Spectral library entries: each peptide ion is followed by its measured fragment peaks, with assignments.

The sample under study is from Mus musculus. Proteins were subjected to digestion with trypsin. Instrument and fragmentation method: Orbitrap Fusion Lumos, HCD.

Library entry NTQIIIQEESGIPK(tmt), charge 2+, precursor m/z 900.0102
{136.076, 2},
{178.199, 5},
{178.206, 5},
{188.103, 1} = a2,
{197.128, 2},
{198.087, 2} = b2-H2O,
{199.180, 1} = internal-II-CO,
{212.103, 1} = internal-TQ-H2O,
{214.155, 2} = internal-QI-CO,
{215.114, 1},
{216.098, 5} = b2,
{223.155, 1},
{227.175, 2} = internal-II,
{228.134, 1},
{230.114, 3} = internal-TQ,
{230.170, 11} = cleaved tag,
{240.098, 1} = internal-QE-H2O,
{241.082, 1},
{242.150, 5} = internal-QI,
{251.150, 1},
{258.108, 2} = internal-QE,
{326.146, 10} = b3-H2O,
{326.171, 1},
{327.130, 3} = b3-NH3,
{327.167, 1},
{343.198, 2} = internal-TQI,
{344.157, 17} = b3,
{355.234, 2} = internal-QII,
{371.193, 1} = internal-IQE,
{376.276, 9} = y1,
{387.151, 1} = internal-QEE,
{412.219, 2},
{428.178, 2},
{428.740, 2},
{439.230, 2} = b4-H2O,
{440.214, 3} = b4-NH3,
{457.241, 16} = b4,
{472.326, 2},
{473.328, 100} = y2,
{496.168, 1},
{525.303, 1},
{531.205, 1},
{552.314, 1} = b5-H2O,
{553.298, 2} = b5-NH3,
{570.325, 4} = b5,
{586.413, 3} = y3,
{643.434, 5} = y4,
{644.289, 1},
{644.393, 2},
{678.321, 1},
{730.465, 10} = y5,
{759.418, 3},
{791.404, 3},
{841.497, 1} = y6-H2O,
{856.472, 5},
{859.507, 7} = y6,
{970.538, 1} = y7-H2O,
{988.549, 6} = y7,
{1098.596, 2} = y8-H2O,
{1099.582, 4} = y8-NH3,
{1105.542, 1},
{1116.606, 7} = y8,
{1229.692, 8} = y9,
{1342.775, 3} = y10
Confidence: confident

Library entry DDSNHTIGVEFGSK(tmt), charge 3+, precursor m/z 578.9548
{120.081, 58} = immonium F,
{136.076, 2},
{157.097, 2} = internal-GV,
{177.102, 3} = internal-FG-CO,
{178.201, 22},
{178.207, 3},
{185.055, 3},
{205.097, 4} = internal-FG,
{230.170, 13} = cleaved tag,
{231.061, 2} = b2,
{231.113, 9},
{232.157, 3} = y2++,
{239.114, 2} = internal-HT,
{249.123, 6},
{251.663, 6} = y3-H2O++,
{259.108, 5},
{325.197, 3} = y4-H2O++,
{362.649, 2},
{376.276, 30} = y1,
{440.190, 2} = internal-SNHT,
{456.215, 3},
{463.308, 39} = y2,
{502.319, 12} = y3-H2O,
{519.326, 2},
{520.329, 100} = y3,
{524.173, 2},
{541.200, 13} = a5,
{551.184, 2} = b5-H2O,
{552.169, 2} = b5-NH3,
{561.037, 2},
{561.288, 3},
{569.195, 15} = b5,
{610.293, 3},
{617.290, 2},
{624.238, 2},
{625.221, 4},
{626.216, 6},
{634.221, 2},
{635.205, 4},
{637.330, 2},
{642.248, 4} = a6,
{649.387, 5} = y4-H2O,
{652.232, 13} = b6-H2O,
{653.217, 4} = b6-NH3,
{667.397, 37} = y4,
{670.243, 23} = b6,
{737.322, 4},
{739.301, 3},
{755.332, 4} = a7,
{765.316, 9} = b7-H2O,
{778.430, 7} = y5-H2O,
{783.326, 11} = b7,
{796.323, 3},
{796.439, 8} = y5,
{812.353, 2} = a8,
{822.337, 10} = b8-H2O,
{823.322, 6} = b8-NH3,
{840.348, 40} = b8,
{911.421, 5} = a9,
{921.407, 4} = b9-H2O,
{939.416, 13} = b9,
{1040.460, 2} = a10,
{1051.433, 2} = b10-NH3,
{1068.459, 11} = b10
Confidence: confident